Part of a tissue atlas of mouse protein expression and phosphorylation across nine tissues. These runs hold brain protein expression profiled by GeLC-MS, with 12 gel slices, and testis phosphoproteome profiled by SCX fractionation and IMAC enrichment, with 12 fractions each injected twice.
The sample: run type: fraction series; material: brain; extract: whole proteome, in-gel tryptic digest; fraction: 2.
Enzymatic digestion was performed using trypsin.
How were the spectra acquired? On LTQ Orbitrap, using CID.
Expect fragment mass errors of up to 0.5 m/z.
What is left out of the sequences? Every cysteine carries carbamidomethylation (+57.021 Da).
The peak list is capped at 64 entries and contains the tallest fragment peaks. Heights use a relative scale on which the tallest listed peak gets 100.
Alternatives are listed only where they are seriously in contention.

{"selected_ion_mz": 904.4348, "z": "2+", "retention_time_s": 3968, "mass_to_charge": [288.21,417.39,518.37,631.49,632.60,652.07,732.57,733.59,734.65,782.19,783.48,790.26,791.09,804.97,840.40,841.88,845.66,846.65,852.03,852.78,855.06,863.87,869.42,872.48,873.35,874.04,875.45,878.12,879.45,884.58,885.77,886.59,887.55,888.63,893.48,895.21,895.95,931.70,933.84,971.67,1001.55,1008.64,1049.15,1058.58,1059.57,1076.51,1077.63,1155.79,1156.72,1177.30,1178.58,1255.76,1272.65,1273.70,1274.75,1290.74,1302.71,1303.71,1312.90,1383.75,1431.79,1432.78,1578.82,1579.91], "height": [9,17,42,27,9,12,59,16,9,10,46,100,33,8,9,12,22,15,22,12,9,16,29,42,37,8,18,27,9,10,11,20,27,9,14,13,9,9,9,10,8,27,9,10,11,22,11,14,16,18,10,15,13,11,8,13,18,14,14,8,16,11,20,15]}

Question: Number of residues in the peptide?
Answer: 14 residues long.

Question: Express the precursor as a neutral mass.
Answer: Applying (m/z − 1.00728) × 2 yields 1806.855 Da.

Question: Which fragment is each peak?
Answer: 288.21: y2, 417.39: y3, 518.37: y4, 631.49: y5, 632.60: y5 isotope, 652.07: y10^2, 732.57: y6, 733.59: y6 isotope, 783.48: b6-NH3, 790.26: y12^2, 845.66: y7, 1008.64: y8, 1058.58: b8-H2O, 1059.57: b8-NH3, 1076.51: b8, 1077.63: b8 isotope, 1155.79: y9, 1272.65: b10-H2O, 1273.70: b10-H2O isotope, 1290.74: b10, 1302.71: y10, 1303.71: y10 isotope, 1431.79: y11, 1432.78: y11 isotope, 1578.82: y12, 1579.91: y12 isotope

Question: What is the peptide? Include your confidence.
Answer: TQFEM[Oxidation]M[Oxidation]YLTLTELR
Probability: 0.99
Could also be: none close